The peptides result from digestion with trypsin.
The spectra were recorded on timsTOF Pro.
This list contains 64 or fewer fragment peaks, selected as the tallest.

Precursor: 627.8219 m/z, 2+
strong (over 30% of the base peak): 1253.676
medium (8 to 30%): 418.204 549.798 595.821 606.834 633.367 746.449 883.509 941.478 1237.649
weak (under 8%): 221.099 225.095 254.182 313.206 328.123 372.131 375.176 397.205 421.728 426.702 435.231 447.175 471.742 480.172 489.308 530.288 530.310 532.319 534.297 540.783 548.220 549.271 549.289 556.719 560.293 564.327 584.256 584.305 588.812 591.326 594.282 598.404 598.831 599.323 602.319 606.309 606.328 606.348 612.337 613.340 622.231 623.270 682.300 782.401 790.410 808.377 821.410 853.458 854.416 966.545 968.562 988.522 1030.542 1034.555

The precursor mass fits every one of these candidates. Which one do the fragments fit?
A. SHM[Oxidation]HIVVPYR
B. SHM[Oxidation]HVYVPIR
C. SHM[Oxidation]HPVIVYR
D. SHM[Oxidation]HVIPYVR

Select A (SHM[Oxidation]HIVVPYR). Matched b and y ions stand at 9 for A, 6 for B, 6 for C and 7 for D.

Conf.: 99%
Labelled peaks:
| m/z | ion |
|---|---|
| 225.095 | b2 |
| 372.131 | b3 |
| 418.204 | y3-NH3 |
| 435.231 | y3 |
| 534.297 | y4 |
| 584.305 | y9++ |
| 595.821 | precursor-CH4SO++ |
| 633.367 | y5 |
| 746.449 | y6 |
| 853.458 | b8-CH4SO |
| 883.509 | y7 |
| 966.545 | y8-CH4SO |
| 1030.542 | y8 |